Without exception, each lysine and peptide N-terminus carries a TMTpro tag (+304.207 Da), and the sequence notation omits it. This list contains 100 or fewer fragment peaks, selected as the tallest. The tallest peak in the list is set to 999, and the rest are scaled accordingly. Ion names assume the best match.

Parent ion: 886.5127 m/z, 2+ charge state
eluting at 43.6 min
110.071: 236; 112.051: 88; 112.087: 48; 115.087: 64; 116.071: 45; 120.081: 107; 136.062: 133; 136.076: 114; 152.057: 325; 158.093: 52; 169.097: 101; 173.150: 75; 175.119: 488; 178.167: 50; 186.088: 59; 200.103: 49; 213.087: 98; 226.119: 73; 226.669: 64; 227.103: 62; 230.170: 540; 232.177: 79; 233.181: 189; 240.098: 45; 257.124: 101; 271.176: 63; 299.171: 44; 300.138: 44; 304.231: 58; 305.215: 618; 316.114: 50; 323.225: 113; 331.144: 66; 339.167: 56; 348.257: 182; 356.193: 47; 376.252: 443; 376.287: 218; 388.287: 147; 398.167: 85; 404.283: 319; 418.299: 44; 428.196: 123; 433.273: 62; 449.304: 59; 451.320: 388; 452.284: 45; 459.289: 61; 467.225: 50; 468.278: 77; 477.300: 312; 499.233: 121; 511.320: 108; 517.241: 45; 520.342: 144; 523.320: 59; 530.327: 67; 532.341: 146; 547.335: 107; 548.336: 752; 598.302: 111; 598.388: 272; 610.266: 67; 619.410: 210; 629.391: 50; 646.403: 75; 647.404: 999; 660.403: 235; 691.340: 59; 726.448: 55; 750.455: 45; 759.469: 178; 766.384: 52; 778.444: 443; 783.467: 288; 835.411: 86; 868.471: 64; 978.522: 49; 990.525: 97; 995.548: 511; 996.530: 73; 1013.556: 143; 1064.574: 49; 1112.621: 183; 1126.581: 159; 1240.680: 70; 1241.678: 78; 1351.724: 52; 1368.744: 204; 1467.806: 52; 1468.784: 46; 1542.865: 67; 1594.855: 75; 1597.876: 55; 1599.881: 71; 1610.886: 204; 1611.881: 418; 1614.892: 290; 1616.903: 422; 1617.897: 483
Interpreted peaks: y1 +R 175.12, y9 1013.56, y10 +V 1112.62, y11 +Q 1240.68, y12 +Q 1368.74, b1 +V 404.28, b2 +Q 532.34, b3 +Q 660.40, b4 +V 759.47, y1-NH3 158.09, y2-NH3 271.18, y8-NH3 868.47, y9-NH3 996.53, y12-NH3 1351.72, b11-NH3 1467.81, a1 376.29, imm(R-NH3) 112.09, intact tag 305.22, y11 iso1 1241.68
Peptide: VQQVQPAMQAVIR
Estimated confidence: high
Modifications: only the fixed ones
Molecular formula: C71[13C]7H135N21[15N]2O21S
Theoretical neutral mass: 1771.0099 Da
Precursor mass error: +0.5 ppm
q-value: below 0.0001
Species: Homo sapiens
Neutral mass: 1771.011 Da
Residues the ladder does not order: Q5-I12

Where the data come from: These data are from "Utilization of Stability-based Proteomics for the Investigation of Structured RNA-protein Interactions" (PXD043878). Species of origin: Homo sapiens. Conditions of this sample: strain: LNCaP; material: nuclear lysate. The protease here was trypsin. The fragmentation method was HCD, and the measurements were made on Orbitrap Exploris 480.